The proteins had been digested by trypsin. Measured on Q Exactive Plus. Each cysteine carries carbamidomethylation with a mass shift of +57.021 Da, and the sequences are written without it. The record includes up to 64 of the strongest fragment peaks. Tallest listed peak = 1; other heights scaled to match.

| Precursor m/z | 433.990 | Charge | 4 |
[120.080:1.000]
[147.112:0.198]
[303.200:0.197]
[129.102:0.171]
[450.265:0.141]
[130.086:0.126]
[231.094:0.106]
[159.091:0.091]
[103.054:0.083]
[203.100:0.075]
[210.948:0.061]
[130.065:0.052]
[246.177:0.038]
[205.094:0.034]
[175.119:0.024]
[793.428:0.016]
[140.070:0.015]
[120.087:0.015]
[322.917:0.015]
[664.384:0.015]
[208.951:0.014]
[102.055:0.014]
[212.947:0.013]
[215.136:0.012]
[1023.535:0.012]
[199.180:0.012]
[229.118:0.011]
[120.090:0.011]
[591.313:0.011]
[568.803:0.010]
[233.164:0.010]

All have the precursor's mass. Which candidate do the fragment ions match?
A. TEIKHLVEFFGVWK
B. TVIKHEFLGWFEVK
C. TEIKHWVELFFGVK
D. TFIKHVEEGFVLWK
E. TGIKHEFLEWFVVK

C, namely TEIKHWVELFFGVK. b and y ions with a match: 2 for A, 2 for B, 7 for C, 1 for D and 2 for E.

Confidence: secure, 99%
Peak identities:
| m/z | ion |
|---|---|
| 147.11 | y1 +K |
| 246.18 | y2 +V |
| 303.20 | y3 +G |
| 450.27 | y4 +F |
| 231.09 | b2 +TE |
| 1023.54 | b8 |
| 568.80 | b9²⁺ +L |
| 129.10 | y1-H2O |
| 130.09 | y1-NH3 |
| 591.31 | b5-H2O |
| 203.10 | a2 |
| 205.09 | internal FG |
| 229.12 | internal VE |
| 102.06 | Imm-E |
| 120.08 | Imm-F |
| 159.09 | Imm-W |